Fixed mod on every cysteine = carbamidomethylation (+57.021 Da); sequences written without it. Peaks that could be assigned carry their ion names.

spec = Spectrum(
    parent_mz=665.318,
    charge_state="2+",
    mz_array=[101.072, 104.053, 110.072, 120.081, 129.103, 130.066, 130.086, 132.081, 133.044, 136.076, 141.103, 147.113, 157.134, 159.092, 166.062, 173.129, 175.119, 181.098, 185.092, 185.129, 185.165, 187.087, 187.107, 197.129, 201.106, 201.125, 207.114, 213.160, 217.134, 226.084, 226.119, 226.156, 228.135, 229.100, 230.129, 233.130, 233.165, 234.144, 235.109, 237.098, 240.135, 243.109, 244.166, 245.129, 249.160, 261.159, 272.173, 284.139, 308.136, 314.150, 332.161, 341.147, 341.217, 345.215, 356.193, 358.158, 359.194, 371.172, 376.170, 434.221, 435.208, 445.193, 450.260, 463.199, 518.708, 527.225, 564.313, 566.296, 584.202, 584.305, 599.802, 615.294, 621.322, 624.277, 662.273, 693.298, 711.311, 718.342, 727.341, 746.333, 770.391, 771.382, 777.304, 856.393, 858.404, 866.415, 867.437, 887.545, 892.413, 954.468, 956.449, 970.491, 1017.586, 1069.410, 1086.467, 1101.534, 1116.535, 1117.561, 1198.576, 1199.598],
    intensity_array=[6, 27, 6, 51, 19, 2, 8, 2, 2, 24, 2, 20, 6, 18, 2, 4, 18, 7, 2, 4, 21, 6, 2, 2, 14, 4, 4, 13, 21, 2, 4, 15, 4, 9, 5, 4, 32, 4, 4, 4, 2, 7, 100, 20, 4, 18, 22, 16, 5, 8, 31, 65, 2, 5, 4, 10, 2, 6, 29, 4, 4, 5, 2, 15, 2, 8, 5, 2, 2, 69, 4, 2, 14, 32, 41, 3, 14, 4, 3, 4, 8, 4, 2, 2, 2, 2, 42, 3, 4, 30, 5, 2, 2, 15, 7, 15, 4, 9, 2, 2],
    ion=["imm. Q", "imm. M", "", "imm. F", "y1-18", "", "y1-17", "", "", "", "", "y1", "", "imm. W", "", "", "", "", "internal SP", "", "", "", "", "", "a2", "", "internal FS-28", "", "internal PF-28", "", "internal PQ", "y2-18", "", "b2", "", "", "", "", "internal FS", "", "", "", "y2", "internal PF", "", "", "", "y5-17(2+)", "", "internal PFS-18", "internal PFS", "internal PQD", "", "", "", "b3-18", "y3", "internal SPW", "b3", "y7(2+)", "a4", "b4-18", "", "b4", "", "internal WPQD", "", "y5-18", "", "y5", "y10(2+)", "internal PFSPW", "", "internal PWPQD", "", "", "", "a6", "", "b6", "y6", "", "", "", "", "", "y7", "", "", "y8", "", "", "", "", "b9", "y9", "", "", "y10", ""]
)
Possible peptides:
1. MPFSPWPQDPK | 99%
Mods: none; Calculated monoisotopic mass: 1328.6223 Da; Explained intensity: 66%; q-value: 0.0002; Protein: Methyltransferase (SMACR_02092, A0A8S8ZKD6); Residues: 324-334; Species: Sordaria macrospora; Residues whose order the peaks leave open: P7-Q8

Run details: The sample comes from Sordaria macrospora. The study establishes TurboID-based proximity labeling (BioID) in the filamentous fungus Sordaria macrospora, using the STRIPAK complex interactor SCI1 as bait. Four biological replicates of a deletion strain complemented with SCI1-TurboID and four of a control strain expressing free TurboID were biotin-boosted, and biotinylated proteins were affinity-enriched and quantified label-free. Experimental condition: material: mycelium; medium: Sordaria Westergaard's medium with 50 nM biotin and 40 mg/L arginine; time: 4 days growth; treatment: biotin boost 10 µM, 30 min; extract: biotin affinity purification (Strep-Tactin). Cleaved with trypsin. Mass spectrometer: Q Exactive HF. Fragment m/z values are singly charged equivalents where a charge could be assigned, and as recorded otherwise.